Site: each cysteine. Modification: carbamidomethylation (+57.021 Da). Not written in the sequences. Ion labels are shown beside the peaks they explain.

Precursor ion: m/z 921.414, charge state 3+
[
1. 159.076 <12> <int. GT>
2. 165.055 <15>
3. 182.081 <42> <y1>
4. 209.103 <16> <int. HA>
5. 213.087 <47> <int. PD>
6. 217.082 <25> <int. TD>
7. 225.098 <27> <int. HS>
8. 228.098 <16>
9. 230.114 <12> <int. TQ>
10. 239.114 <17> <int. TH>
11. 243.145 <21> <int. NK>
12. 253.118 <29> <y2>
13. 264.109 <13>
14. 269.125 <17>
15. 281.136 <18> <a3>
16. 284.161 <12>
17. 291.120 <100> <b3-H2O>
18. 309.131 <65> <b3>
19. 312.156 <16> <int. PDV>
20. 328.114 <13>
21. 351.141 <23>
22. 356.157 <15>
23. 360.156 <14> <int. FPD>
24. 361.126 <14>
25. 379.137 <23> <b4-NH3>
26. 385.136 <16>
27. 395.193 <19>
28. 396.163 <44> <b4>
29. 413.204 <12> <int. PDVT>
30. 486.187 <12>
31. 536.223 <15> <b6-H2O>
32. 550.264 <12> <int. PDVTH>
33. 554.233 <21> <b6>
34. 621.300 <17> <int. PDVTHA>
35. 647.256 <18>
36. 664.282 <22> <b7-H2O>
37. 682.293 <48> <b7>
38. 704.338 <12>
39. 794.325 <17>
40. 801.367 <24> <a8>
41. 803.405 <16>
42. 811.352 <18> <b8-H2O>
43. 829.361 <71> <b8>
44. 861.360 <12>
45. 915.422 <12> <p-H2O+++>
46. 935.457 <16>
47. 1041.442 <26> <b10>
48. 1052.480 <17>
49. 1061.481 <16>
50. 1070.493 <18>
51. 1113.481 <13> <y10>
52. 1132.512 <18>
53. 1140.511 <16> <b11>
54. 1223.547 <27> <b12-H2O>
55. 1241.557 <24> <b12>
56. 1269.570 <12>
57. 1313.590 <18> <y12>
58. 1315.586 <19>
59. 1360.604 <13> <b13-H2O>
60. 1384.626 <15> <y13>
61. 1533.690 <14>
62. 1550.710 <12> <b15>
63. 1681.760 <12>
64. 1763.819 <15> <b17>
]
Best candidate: GNHSGTQFPDVTHATVNKN(deam)GTETDAY
ID confidence: high, 85%
Close rivals: GNHSGTQFPDVTHATVN(deam)KNGTETDAY (very low, 5%)
Same sequence; the site is what is uncertain.
PTMs: deamidation on N19
Molecular formula: C116H172N34O45
Calculated monoisotopic mass: 2761.2216 Da
Matched intensity: 71%
Bond coverage: 15 of 25
Source protein: Malate dehydrogenase, cytoplasmic (mdh-1, Q9UAV5)
Residues: 186-211
Organism: Caenorhabditis elegans
Observed mass: 2761.220 Da

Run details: Taxonomy: Caenorhabditis elegans. The sample: strain: syp-4::ha(ie29); gfp::cosa-1(meIs8); genotype: HA-tagged SYP-4, GFP-tagged COSA-1; material: meiotic nuclei from germline; time: young adult (48 hours after L1); medium: peptone-enriched nematode growth medium with E. coli OP50; treatment: bait: anti-HA antibody (SYP-4::HA); extract: anti-HA immunoprecipitation, in-gel digestion. Digestion: chymotrypsin.